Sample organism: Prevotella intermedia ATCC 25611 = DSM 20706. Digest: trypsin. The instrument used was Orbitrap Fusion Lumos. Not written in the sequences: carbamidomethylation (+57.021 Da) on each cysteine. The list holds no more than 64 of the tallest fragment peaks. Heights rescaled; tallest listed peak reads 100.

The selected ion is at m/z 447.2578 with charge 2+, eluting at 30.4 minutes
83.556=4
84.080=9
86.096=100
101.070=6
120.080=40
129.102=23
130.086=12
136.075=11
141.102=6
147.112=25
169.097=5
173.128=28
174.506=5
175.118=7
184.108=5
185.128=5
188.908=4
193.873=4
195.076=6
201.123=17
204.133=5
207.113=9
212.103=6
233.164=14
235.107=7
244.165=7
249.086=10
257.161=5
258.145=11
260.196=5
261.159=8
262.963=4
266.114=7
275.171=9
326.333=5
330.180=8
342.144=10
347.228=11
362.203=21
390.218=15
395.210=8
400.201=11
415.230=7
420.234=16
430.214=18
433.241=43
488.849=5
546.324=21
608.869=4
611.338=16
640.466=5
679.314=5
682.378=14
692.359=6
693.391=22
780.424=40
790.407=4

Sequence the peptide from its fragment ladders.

The neutral mass is 892.501 Da for the 2+ precursor at m/z 447.2578.

In the y series, reading runs from the C-terminus and begins at water plus a proton (19.018):
y1 147.112: +128.094 = K
y2 275.171: +128.059 = Q
y3 362.203: +87.032 = S
y4 433.241: +71.038 = A
y5 546.324: +113.083 = L/I
y6 693.391: +147.067 = F
y7 780.424: +87.033 = S
Subtract the last y ion from the whole peptide (MH+): 113.08 = L/I

Peptide: ISFIASQK | calculated mass: 892.502 Da. Telling L from I takes more than these masses.

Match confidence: confident, 99%
Peak labels: 86.096 [L/I immonium], 433.241 [y4+], 780.424 [y7+], 120.080 [F immonium], 173.128 [a2+], 147.112 [y1+], 129.102 [y1-H2O+], 693.391 [y6+], 362.203 [y3+], 546.324 [y5+], 201.123 [b2+], 233.164 [int(FI-CO)], 130.086 [y1-NH3+], 258.145 [y2-NH3+], 275.171 [y2+], 207.113 [int(SF-CO)], 84.080 [K-NH3 immonium], 261.159 [int(FI)], 330.180 [b3-H2O+], 235.107 [int(SF)], 415.230 [y4-H2O+], 101.070 [Q immonium], 185.128 [int(IA)], 257.161 [y2-H2O+]